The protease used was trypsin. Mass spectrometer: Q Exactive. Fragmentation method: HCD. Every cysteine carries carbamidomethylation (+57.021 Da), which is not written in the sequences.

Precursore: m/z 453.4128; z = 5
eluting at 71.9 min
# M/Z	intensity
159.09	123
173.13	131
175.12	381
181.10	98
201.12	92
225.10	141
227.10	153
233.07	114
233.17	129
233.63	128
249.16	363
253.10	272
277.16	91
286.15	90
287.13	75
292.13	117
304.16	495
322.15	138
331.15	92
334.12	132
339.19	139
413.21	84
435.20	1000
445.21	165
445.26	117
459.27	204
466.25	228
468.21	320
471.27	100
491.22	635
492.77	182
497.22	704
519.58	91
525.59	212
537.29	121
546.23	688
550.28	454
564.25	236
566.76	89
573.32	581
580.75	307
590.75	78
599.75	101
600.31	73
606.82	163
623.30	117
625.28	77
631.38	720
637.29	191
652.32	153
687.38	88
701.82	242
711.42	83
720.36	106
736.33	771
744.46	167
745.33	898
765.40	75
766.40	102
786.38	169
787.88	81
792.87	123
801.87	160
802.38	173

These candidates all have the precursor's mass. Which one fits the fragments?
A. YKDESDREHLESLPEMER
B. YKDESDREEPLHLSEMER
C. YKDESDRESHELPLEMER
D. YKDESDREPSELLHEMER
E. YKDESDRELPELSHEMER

A, which is YKDESDREHLESLPEMER.

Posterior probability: 99%
Marked peaks: SL-CO internal 173.13, y1 175.12, SL internal 201.12, PE internal 227.10, y2-H2O 286.15, y2-NH3 287.13, y2 304.16, y5-H2O(2+) 322.15, y5(2+) 331.15, y3 435.20, b11(3+) 468.21, b12(3+) 497.22, y4-H2O 546.23, y4 564.25, b9(2+) 580.75, b10(2+) 637.29, b11(2+) 701.82, b12-H2O(2+) 736.33, b12(2+) 745.33, b13-H2O(2+) 792.87, b13(2+) 801.87, b13(2+) M+1 802.38